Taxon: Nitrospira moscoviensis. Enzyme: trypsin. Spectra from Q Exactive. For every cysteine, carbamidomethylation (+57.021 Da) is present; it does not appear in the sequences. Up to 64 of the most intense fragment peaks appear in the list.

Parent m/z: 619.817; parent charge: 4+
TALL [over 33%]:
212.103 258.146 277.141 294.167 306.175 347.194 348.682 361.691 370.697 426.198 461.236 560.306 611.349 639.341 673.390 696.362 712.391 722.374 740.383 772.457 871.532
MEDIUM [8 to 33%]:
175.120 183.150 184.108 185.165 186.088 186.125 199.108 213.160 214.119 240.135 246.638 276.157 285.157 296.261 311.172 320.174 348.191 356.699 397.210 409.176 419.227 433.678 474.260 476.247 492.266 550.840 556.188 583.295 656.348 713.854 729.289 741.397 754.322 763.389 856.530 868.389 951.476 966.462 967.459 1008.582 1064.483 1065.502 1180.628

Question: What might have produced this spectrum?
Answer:
#1 HRPTFTPNVDMGDHVVIVNAEK, 0.99

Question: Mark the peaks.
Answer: {"184.11": "internal PN-28", "185.17": "internal VI-28", "186.09": "internal NA", "186.13": "internal NV-28", "199.11": "internal PT", "212.10": "internal PN", "213.16": "internal VI", "214.12": "internal NV", "246.64": "b4(2+)", "258.15": "y2-18", "276.16": "y2", "277.14": "b2-17", "285.16": "internal VNA", "294.17": "b2", "311.17": "b5-18(2+)", "320.17": "b5(2+)", "347.19": "y3", "361.69": "b6-18(2+)", "370.70": "b6(2+)", "419.23": "b7(2+)", "426.20": "internal PNVD", "461.24": "y4", "474.26": "b4-18", "476.25": "b8(2+)", "492.27": "b4", "560.31": "y5", "583.30": "b10(2+)", "639.34": "b5", "656.35": "y12(2+)", "673.39": "y6", "712.39": "a6", "713.85": "y13(2+)", "722.37": "b6-18", "740.38": "b6", "763.39": "y14(2+)", "772.46": "y7", "871.53": "y8", "951.48": "b8", "1008.58": "y9", "1180.63": "y11"}

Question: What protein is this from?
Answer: Large ribosomal subunit protein uL13 (rplM, A0A0K2GC42), residues 40 to 61.